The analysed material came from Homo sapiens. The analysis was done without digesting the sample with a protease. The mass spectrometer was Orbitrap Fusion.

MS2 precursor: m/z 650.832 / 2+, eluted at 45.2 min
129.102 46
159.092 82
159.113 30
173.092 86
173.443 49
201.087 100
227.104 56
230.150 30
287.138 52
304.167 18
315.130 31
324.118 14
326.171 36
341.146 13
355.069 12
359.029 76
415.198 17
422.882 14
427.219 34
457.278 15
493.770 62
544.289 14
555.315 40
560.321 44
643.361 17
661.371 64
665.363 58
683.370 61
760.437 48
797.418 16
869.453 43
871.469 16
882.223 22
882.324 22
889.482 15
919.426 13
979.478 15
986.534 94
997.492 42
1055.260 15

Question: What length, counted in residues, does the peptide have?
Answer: Residue count: 11.

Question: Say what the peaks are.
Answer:
mz,ion
159.092,Imm-W
173.092,a2
201.087,b2
227.104,int PE
230.150,int TK
287.138,a3
304.167,y2
315.130,b3
326.171,int PEV
341.146,int ENP
415.198,y3-NH3
427.219,int PEVT
457.278,int VTKQ
493.770,y8++
544.289,int TKQW
555.315,int PEVTK
560.321,y4
643.361,y5-H2O
661.371,y5
683.370,int PEVTKQ
760.437,y6
871.469,y7-H2O
889.482,y7
979.478,b9-H2O
986.534,y8
997.492,b9

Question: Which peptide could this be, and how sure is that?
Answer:
- AENPEVTKQWV - 0.99

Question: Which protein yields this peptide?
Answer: 1-phosphatidylinositol 4,5-bisphosphate phosphodiesterase beta-4 (PLCB4, Q15147), residues 116 to 126.

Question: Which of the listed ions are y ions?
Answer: y2, y4, y5, y6, y7 and y8.